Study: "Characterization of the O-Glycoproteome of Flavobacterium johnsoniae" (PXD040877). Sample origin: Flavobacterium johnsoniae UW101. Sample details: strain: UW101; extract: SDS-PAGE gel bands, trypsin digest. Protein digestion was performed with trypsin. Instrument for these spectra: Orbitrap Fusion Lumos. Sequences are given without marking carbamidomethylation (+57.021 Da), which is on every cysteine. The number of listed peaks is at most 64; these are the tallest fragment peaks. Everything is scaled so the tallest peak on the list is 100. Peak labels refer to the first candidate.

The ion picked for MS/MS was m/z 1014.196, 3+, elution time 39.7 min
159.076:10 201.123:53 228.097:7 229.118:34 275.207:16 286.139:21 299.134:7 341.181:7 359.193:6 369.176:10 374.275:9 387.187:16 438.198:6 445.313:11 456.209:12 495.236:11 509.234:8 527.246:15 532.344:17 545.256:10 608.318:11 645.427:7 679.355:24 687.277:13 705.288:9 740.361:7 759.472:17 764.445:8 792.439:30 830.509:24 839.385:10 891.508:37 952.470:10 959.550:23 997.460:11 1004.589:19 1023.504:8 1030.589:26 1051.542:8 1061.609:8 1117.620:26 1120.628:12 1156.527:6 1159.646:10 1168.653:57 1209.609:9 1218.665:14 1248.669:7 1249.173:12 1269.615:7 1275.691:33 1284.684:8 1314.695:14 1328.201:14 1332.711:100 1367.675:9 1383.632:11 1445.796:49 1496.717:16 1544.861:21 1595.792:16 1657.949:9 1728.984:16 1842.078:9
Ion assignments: {"275.207": "y2 +KK", "374.275": "y3 +V", "445.313": "y4 +A", "532.344": "y5 +S", "645.427": "y6 +L", "759.472": "y7 +N", "830.509": "y8 +A", "959.550": "y9 +E", "1030.589": "y10 +A", "1117.620": "y11 +S", "1218.665": "y12 +T", "1275.691": "y13 +G", "1332.711": "y14 +G", "1445.796": "y15 +I", "1544.861": "y16 +V", "1657.949": "y17 +L", "1728.984": "y18 +A", "1842.078": "y19 +L", "1168.653": "y23++", "1248.669": "y24++ +C", "229.118": "b2 +DL", "286.139": "b3 +G", "387.187": "b4 +T", "545.256": "b6 +SA", "705.288": "b7 +C", "1383.632": "b13", "1496.717": "b14 +L", "1595.792": "b15 +V", "1314.695": "y14-H2O", "1159.646": "y23-H2O++", "369.176": "b4-H2O", "456.209": "b5-H2O", "527.246": "b6-H2O", "687.277": "b7-H2O", "201.123": "a2", "359.193": "a4", "159.076": "internal-GT", "495.236": "internal-PPYH", "608.318": "internal-PPYHL", "679.355": "internal-PPYHLA", "1249.173": "y24++ isotope"}
Peptide: DLGTSACPPYHLALVIGGTSAEANLSAVKK (near certain)
Elemental formula: C133H218N36O43S
Monoisotopic mass: 3039.5699 Da
Cleavages seen: 23 of 29
From protein: Fumarate hydratase class I (Fjoh_0881, A5FLK6)
Position in protein: 216-245
Precursor neutral mass: 3039.566 Da
Order taken from the database: D1-L2, S5-A6, P8-H11